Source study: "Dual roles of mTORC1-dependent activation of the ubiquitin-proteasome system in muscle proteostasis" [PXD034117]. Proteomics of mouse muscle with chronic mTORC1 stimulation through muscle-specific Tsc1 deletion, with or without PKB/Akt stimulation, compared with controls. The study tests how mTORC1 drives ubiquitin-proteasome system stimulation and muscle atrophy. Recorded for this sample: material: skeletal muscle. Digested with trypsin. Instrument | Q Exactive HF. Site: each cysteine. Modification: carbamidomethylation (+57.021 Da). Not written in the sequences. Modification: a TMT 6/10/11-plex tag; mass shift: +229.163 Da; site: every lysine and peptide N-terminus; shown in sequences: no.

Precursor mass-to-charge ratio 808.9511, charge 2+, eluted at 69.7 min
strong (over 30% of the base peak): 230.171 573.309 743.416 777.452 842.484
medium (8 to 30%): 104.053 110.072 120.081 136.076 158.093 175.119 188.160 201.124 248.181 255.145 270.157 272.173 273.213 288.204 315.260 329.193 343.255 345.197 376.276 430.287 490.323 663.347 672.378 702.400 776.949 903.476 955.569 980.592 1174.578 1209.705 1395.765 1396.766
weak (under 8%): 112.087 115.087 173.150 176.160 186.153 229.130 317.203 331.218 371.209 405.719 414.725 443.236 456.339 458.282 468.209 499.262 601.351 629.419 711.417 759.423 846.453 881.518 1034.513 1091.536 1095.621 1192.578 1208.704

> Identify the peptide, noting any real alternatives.
DLDVAVLVGSM(+15.99)PR (confident, 99%)

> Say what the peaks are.
175.119 y1 | 272.173 y2 | 345.197 b1 | 458.282 b2 | 573.309 b3 | 672.378 b4 | 743.416 b5 | 842.484 b6 | 955.569 b7 | 158.093 y1-NH3 | 255.145 y2-NH3 | 499.262 y5-CH4SO | 711.417 y7-CH4SO | 881.518 y9-CH4SO | 980.592 y10-CH4SO | 1095.621 y11-CH4SO | 1208.704 y12-CH4SO | 317.203 a1 | 430.287 a2 | 776.949 precursor-CH4SO 2+ | 104.053 immonium M | 112.087 immonium R-NH3 | 230.171 tag ion | 777.452 precursor-CH4SO 2+ isotope | 1209.705 y12-CH4SO isotope

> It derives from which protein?
Malate dehydrogenase, cytoplasmic (Mdh1, P14152), residues 80 to 92.

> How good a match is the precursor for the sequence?
We calculate m/z 808.9476, so the error is +4.3 ppm.

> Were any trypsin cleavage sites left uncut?
Zero.